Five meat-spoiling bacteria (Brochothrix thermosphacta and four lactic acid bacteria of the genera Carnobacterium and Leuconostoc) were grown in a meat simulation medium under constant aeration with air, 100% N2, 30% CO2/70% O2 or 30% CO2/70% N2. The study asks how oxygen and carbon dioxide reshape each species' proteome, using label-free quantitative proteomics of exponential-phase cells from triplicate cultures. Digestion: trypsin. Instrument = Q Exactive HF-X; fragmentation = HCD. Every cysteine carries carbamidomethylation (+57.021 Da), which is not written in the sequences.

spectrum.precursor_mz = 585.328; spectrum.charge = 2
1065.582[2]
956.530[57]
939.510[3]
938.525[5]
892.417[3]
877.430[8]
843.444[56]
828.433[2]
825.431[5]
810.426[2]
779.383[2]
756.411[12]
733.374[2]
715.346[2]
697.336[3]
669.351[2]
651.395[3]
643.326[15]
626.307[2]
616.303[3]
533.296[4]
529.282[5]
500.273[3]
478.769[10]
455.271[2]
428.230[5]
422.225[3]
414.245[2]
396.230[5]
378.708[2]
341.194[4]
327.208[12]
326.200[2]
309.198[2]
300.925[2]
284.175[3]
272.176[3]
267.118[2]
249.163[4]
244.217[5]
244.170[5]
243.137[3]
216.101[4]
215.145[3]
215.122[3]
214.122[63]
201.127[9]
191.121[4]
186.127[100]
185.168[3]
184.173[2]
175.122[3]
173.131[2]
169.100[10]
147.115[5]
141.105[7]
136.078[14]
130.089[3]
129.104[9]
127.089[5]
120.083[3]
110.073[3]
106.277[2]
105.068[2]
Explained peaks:
147.115,y1 +K
284.175,y2 +H
428.230,y4 +SG
529.282,y5 +T
643.326,y6 +N
756.411,y7 +I
378.708,y7++
843.444,y8 +S
422.225,y8++
956.530,y9 +I
478.769,y9++
214.122,b2 +NV
327.208,b3 +I
414.245,b4 +S
129.104,y1-H2O
130.089,y1-NH3
825.431,y8-H2O
938.525,y9-H2O
939.510,y9-NH3
309.198,b3-H2O
396.230,b4-H2O
186.127,a2
173.131,int IS-CO
201.127,int IS
216.101,int NT
110.073,immonium H
Best candidate: NVISINTSGHK
Estimated confidence: 99%
Also possible: none
Formula: C49H84N16O17
Calculated monoisotopic mass: 1168.6200 Da
Matched intensity: 75%
Cleavages seen: 8 of 10
Order not fixed by the main ion series: N1-V2, S8-G9